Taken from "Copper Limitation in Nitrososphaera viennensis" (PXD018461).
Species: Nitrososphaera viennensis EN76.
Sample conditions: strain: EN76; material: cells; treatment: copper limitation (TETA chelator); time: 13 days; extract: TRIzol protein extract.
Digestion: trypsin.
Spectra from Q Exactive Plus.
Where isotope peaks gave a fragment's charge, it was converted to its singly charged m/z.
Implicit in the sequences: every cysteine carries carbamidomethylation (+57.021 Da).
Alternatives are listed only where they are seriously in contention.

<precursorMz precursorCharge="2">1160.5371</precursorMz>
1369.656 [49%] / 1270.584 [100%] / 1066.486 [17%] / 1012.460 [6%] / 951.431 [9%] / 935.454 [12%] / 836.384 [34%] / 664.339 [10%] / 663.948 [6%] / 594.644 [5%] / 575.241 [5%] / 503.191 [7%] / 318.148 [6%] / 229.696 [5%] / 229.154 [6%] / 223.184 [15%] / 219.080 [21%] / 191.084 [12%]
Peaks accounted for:
664.339,y6
836.384,y8
935.454,y9
1066.486,y10
1270.584,y12
1369.656,y13
219.080,b2
318.148,b3
951.431,b10
229.154,y2-17
191.084,a2
What it could be: {"SMVSSGTGMLVGFMVGDMDATVK": "90%"}
Mods: none; Precursor mass error: -1.0 ppm; Explained intensity: 85%; Cleavages seen: 8 of 22; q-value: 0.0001; Source protein: Putative glyoxalase/bleomycin resistance protein/dioxygenase (NVIE_003830, A0A060HGV2); Position in protein: 85-107; Taxon: Nitrososphaera viennensis; Precursor neutral mass: 2319.060 Da; Residues the ladder does not order: S1-M2, S4-L10, G12-F13, G16-D17, M18-K23